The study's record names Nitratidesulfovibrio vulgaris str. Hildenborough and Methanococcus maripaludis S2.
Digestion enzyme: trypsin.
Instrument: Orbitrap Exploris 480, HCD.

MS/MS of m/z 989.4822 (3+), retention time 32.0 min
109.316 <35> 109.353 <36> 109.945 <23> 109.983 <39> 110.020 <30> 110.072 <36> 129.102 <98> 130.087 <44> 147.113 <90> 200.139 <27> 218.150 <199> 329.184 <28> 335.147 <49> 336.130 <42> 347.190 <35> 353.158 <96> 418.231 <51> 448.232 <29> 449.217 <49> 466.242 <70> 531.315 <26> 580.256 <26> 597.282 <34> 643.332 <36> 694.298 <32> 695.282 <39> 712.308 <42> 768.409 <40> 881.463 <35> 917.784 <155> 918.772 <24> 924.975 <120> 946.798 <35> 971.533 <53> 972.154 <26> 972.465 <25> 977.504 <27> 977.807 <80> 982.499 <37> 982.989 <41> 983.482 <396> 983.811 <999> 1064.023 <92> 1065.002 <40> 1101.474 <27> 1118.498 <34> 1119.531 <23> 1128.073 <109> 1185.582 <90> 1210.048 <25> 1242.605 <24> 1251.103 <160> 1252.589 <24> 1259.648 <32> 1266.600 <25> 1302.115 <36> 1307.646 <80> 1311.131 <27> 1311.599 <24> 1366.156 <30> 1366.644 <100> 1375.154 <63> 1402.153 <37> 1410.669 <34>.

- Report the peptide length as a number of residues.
  25 residues long.

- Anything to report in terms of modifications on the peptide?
  No.

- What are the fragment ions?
  110.07: imm H, 129.10: y1-H2O, 130.09: y1-NH3, 147.11: y1, 200.14: y2-H2O, 218.15: y2, 329.18: y3-H2O, 335.15: b3-H2O, 336.13: b3-NH3, 347.19: y3, 353.16: b3, 418.23: y4, 448.23: b4-H2O, 449.22: b4-NH3, 466.24: b4, 531.32: y5, 580.26: b5-NH3, 597.28: b5, 643.33: y6-NH3, 694.30: b6-H2O, 695.28: b6-NH3, 712.31: b6, 768.41: y13²⁺, 881.46: y15²⁺, 917.78: y23³⁺, 924.98: y16²⁺, 946.80: y24³⁺, 983.48: parent-H2O³⁺, 983.81: parent-NH3³⁺, 1064.02: y18²⁺, 1101.47: b9-NH3, 1118.50: b9, 1128.07: y19²⁺, 1185.58: y20²⁺, 1210.05: b20-NH3²⁺, 1251.10: y21²⁺, 1266.60: b21-NH3²⁺, 1302.12: b22-NH3²⁺, 1307.65: y22²⁺, 1366.16: b23-H2O²⁺, 1366.64: b23-NH3²⁺, 1375.15: b23²⁺, 1402.15: b24-NH3²⁺, 1410.67: b24²⁺

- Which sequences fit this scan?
  QSHLMDKYDSPEYLNEIRSEIAEAK
Posterior probability: 99%